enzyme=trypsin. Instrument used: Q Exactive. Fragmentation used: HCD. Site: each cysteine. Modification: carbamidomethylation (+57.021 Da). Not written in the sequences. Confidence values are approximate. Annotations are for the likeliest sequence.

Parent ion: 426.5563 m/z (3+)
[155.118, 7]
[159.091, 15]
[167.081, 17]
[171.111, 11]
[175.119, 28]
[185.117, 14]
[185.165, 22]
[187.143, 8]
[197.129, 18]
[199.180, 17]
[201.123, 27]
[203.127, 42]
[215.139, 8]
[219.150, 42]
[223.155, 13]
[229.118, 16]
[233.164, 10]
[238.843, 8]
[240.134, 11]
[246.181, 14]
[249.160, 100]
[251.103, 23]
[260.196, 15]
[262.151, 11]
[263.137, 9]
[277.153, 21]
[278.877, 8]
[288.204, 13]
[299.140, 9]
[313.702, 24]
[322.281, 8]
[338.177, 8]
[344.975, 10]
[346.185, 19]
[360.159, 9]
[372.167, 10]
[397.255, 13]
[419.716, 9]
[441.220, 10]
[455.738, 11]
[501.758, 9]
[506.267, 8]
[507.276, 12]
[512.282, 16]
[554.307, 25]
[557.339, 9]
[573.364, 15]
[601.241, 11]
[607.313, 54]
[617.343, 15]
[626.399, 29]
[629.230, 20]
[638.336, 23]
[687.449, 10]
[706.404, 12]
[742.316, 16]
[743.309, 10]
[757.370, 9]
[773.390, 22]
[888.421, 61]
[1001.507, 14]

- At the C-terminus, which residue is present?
  Lysine (K).

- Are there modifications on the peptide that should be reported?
  No modifications to list.

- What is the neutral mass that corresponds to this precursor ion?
  Taking the proton mass 1.00728 off the m/z and then multiplying by 3 gives 1276.647 Da.

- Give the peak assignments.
  y2 +IK 260.196
y3 +H 397.255
y4 +D 512.282
y6 +NF 773.390
y7 +D 888.421
y8 +L 1001.507
b2 +IY 277.153
a2 249.160

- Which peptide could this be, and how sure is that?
  IYLDNFDHIK - 0.99

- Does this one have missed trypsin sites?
  Zero missed sites.

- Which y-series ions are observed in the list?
  y2, y3, y4, y6, y7 and y8.

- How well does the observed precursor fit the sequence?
  The calculated value is m/z 426.5557, and the resulting error is +1.5 ppm.

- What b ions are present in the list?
  b2.